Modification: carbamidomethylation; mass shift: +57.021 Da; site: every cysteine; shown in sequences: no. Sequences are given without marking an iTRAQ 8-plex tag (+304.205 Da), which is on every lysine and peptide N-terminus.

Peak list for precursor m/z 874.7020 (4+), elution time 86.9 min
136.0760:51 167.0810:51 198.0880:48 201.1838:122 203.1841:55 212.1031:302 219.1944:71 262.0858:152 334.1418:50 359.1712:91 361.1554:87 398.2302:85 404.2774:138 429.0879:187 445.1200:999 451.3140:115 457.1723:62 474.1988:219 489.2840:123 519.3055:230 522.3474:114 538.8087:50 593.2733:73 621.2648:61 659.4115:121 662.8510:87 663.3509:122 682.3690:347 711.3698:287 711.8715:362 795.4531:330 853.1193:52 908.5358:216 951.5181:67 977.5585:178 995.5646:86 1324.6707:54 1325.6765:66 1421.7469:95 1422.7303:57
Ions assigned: y_9^2 13C = 711.8715, b_3 = 682.3690, b_4 = 795.4531, internal PN = 212.1031, y_9^2 = 711.3698, b_2 = 519.3055, internal PNFD = 474.1988, b_5 = 908.5358, b_6-H2O = 977.5585, internal M(+15.99)N = 262.0858, b_1 = 404.2774, y_8^2 13C = 663.3509, y_3 = 659.4115, y_1 = 451.3140, y_2 = 522.3474, y_9 = 1421.7469, internal PNF = 359.1712, internal VM(+15.99)N = 361.1554, y_8^2 = 662.8510, b_6 = 995.5646, y_5 = 951.5181, y_8 13C = 1325.6765, internal PNFDF = 621.2648, y_9 13C = 1422.7303, y_8 = 1324.6707, imm. Y = 136.0760, internal SVM(+15.99) = 334.1418
ID: VDYILSVM(+15.99)NVPNFDFPPEFYEHAK (very high)
Modifications: oxidation on M8 | Elemental formula: C150[13C]14H239N35[15N]2O45S | Precursor error: +3.1 ppm | Matched intensity: 67% | Bond coverage: 12 of 23 | Order not shown by the fragments: V7-F15, P17-F19, Y20-E21

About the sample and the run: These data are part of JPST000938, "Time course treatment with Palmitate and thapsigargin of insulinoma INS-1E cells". Organism(s): Rattus rattus. The sample: material: INS-1E insulinoma cells; strain: INS-1E. Cleaved with trypsin. Peptides were fragmented with HCD and the spectra were recorded on LTQ Orbitrap Velos.